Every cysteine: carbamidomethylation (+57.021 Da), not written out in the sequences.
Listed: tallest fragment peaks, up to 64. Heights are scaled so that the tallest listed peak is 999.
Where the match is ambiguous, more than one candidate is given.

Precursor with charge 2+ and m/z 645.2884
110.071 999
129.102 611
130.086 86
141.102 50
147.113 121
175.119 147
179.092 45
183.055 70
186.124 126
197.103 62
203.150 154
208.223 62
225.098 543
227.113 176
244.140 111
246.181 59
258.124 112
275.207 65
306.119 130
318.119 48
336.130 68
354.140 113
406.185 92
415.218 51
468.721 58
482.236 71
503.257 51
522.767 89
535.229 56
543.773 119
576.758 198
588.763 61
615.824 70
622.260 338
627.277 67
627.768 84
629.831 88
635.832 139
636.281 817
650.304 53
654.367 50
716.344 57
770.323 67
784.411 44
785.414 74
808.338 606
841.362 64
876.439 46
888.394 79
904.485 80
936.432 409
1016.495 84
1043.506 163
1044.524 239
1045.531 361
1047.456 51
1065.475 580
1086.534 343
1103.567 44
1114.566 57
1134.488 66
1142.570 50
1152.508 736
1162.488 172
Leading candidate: HSEKWSECAR
Reliability: firm, 99%
Mods: only the fixed ones | Error: +0.3 ppm | Intensity explained: 55% | From protein: Titin (TTN, Q8WZ42) | Position in protein: 24100-24109 | Measured neutral mass: 1288.562 Da
Annotated peaks: 110.071 = immonium H, 175.119 = y1, 197.103 = a2, 225.098 = b2, 336.130 = b3-H2O, 354.140 = b3, 406.185 = y3, 468.721 = y7 2+, 482.236 = b4, 535.229 = y4, 576.758 = y9 2+, 622.260 = y5, 636.281 = precursor-H2O 2+, 650.304 = b5-H2O, 808.338 = y6, 936.432 = y7, 1047.456 = y8-H2O, 1065.475 = y8, 1134.488 = y9-H2O, 1152.508 = y9

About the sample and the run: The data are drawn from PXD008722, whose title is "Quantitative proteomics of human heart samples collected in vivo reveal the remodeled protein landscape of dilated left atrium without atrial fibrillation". Species sampled: Homo sapiens. Digestion of the proteins employed trypsin. These are HCD spectra acquired on Q Exactive.